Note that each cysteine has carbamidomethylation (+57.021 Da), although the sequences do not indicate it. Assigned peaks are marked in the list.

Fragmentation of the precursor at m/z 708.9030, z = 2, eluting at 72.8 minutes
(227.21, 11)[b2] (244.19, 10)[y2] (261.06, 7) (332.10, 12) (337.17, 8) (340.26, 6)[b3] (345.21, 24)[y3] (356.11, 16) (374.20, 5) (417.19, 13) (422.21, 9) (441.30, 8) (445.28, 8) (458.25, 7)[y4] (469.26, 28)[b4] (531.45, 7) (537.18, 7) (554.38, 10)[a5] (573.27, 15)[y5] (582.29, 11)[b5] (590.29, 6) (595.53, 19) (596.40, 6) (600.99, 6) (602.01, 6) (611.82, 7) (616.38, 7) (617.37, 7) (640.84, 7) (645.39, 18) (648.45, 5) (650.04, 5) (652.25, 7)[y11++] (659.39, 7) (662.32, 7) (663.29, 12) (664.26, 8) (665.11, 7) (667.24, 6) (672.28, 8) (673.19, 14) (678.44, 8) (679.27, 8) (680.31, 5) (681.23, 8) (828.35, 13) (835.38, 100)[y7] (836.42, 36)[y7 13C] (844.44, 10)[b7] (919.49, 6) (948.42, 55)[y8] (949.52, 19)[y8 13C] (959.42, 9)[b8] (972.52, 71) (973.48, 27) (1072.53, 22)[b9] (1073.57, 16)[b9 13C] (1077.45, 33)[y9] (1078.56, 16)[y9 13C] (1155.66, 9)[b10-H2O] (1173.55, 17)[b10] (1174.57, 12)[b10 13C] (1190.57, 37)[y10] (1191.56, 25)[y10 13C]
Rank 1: ILLELFDDITPK
Assignment confidence: almost certain
Alternative assignments: none close
Modifications: none
Theoretical neutral mass: 1415.7912 Da
Error: +0.2 ppm
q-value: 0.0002
Neutral mass: 1415.791 Da

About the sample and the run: Material from Trypanosoma cruzi Dm28c was analysed. Recorded for this sample: strain: Dm28c; genotype: wild type. For digestion, trypsin was used. The instrument used was LTQ Orbitrap XL ETD. Low-resolution MS/MS; allow 0.5 m/z on fragment masses.